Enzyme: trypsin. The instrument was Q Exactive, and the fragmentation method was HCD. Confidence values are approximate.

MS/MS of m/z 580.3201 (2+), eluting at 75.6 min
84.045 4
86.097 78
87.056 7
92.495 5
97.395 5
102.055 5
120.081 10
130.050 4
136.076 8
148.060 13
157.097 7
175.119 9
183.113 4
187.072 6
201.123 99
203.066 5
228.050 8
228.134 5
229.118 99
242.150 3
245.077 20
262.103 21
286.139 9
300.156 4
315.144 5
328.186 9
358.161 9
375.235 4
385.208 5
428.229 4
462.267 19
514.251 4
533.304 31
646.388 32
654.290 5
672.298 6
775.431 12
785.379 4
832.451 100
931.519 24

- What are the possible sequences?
  1. DLVGELASSIR [99%]

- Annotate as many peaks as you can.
  175.119 (y1+) | 375.235 (y3+) | 462.267 (y4+) | 533.304 (y5+) | 646.388 (y6+) | 775.431 (y7+) | 832.451 (y8+) | 931.519 (y9+) | 229.118 (b2+) | 328.186 (b3+) | 385.208 (b4+) | 514.251 (b5+) | 201.123 (a2+) | 157.097 (VG internal) | 187.072 (GE internal) | 286.139 (VGE internal) | 300.156 (GEL internal) | 84.045 (immonium E-H2O) | 86.097 (immonium L/I) | 102.055 (immonium E)

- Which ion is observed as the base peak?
  m/z 832.451 represents y8+, namely the last 8 residues (GELASSIR), charge 1+.

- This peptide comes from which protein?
  alpha-L-fucosidase (PLOB_00028848, A0ABN8NUR1), residues 151 to 161.